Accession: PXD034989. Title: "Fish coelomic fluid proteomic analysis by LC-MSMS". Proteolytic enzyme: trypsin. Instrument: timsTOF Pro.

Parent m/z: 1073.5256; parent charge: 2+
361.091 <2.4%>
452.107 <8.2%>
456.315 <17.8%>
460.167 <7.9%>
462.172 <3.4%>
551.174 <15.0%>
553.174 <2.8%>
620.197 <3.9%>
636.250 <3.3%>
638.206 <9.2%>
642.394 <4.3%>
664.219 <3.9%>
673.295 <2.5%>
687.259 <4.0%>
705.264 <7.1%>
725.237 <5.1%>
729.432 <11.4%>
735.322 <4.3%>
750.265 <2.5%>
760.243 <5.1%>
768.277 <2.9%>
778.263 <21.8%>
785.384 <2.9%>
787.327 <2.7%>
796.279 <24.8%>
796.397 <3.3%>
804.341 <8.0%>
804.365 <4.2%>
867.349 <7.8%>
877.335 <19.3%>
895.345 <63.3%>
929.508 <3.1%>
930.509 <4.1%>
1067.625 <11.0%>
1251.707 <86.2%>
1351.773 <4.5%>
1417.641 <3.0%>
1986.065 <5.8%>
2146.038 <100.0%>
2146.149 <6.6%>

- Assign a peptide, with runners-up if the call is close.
  C(+57.02)MC(+57.02)VSSAVPSPQISWPVLK (confidence 99%)

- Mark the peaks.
  452.107 b3, 456.315 y4, 551.174 b4, 620.197 b5-H2O, 638.206 b5, 642.394 y5, 725.237 b6, 729.432 y6, 768.277 a7, 778.263 b7-H2O, 796.279 b7, 867.349 a8, 877.335 b8-H2O, 895.345 b8, 1067.625 y9, 1251.707 y11, 1417.641 b13, 2146.038 parent

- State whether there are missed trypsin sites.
  Missed sites: 0.

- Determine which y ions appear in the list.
  y4, y5, y6, y9 and y11.